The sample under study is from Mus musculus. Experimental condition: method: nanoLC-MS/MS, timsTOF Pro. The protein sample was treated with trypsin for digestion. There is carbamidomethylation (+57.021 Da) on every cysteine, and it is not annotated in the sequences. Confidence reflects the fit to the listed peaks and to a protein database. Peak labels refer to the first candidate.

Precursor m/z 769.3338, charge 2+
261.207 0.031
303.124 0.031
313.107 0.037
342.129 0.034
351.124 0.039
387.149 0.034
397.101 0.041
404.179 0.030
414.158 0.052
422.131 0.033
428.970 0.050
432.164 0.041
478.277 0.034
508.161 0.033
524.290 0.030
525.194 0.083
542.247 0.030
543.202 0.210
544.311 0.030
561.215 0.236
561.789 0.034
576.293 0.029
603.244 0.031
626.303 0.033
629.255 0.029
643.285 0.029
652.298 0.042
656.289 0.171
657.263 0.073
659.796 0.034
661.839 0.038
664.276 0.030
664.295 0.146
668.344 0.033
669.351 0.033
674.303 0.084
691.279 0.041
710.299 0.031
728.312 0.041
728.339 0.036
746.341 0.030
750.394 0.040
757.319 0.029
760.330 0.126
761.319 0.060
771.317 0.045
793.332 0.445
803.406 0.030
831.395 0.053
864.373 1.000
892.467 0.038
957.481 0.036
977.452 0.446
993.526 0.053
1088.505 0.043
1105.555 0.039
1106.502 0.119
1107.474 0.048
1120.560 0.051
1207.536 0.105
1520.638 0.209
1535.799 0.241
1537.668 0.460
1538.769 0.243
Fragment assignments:
| m/z | ion |
|---|---|
| 664.295 | y5 |
| 793.332 | y6 |
| 864.373 | y7 |
| 977.452 | y8 |
| 1106.502 | y9 |
| 1207.536 | y10 |
| 432.164 | b4 |
| 561.215 | b5 |
| 674.303 | b6 |
| 1088.505 | y9-H2O |
| 652.298 | y11-H2O^2 |
| 414.158 | b4-H2O |
| 543.202 | b5-H2O |
| 656.289 | b6-H2O |
| 657.263 | b6-NH3 |
| 728.312 | b7-NH3 |
| 404.179 | a4 |
| 760.330 | prec-H2O^2 |
| 1537.668 | prec |
Peptide: ESNTELAEDCEIK (confidence 99%)
PTMs: only the fixed ones | Precursor mass error: -5.4 ppm | Matched intensity: 63% | Bonds covered: 6 of 12 | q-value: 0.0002 | Source protein: Kininogen-1 (Kng1, O08677) | Neutral mass: 1536.653 Da